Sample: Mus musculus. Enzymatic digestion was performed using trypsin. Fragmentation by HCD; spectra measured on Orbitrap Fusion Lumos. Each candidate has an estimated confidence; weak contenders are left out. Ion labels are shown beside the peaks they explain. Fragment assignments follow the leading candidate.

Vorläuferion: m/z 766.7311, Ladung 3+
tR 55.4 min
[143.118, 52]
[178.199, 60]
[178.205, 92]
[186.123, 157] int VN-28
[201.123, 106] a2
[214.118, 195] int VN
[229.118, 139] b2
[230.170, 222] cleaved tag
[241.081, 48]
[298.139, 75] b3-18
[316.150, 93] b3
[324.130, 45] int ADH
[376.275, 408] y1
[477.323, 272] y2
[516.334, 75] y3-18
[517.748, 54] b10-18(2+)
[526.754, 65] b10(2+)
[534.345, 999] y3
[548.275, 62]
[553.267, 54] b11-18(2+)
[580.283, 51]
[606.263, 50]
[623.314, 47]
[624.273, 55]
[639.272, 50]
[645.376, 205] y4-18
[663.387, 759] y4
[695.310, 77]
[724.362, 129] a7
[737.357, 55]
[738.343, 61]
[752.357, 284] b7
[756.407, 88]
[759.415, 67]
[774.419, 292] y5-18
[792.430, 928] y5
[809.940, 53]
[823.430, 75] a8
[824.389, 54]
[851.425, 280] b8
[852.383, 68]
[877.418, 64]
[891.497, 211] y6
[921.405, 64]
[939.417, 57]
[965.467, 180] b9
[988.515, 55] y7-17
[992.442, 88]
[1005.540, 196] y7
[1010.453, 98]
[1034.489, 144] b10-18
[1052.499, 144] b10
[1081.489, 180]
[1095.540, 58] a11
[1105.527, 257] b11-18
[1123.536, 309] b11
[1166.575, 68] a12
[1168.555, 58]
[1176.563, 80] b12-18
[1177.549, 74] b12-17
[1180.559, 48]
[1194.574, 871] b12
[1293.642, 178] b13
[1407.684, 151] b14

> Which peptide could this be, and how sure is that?
IDSIADHVNSAAVNVEEGTK(tmt) [99%]

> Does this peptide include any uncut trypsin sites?
Missed sites: 0.